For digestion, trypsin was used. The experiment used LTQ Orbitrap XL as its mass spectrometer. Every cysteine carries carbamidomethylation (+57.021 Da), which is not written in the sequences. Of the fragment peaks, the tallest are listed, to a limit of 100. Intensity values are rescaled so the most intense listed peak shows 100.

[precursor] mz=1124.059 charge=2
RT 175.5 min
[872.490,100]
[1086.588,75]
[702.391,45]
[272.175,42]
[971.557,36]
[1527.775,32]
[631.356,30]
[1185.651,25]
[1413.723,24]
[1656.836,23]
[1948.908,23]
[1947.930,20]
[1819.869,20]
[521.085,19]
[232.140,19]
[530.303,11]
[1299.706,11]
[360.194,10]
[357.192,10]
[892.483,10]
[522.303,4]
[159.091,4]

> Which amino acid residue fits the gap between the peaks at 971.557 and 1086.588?
Observed difference: 115.031. Matching residue: aspartate (D). Residue mass: 115.027.

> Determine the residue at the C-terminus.
R = arginine.

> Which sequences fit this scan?
WIGAYENNNVDVGLATGLQGR
Certainty: 0.99

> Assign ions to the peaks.
immonium W (159.091), y2 (232.140), a2 (272.175), b3 (357.192), y3 (360.194), y5 (530.303), y6 (631.356), y7 (702.391), y9 (872.490), y10 (971.557), y11 (1086.588), y12 (1185.651), y13 (1299.706), y14 (1413.723), y15 (1527.775), y16 (1656.836), y17 (1819.869), y19 (1947.930)

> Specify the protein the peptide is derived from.
Malate synthase G (glcB, Q88QX8), residues 486 to 506.

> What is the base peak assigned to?
mz=872.490; ion=y9; description=the last 9 residues (GLATGLQGR), charge 1+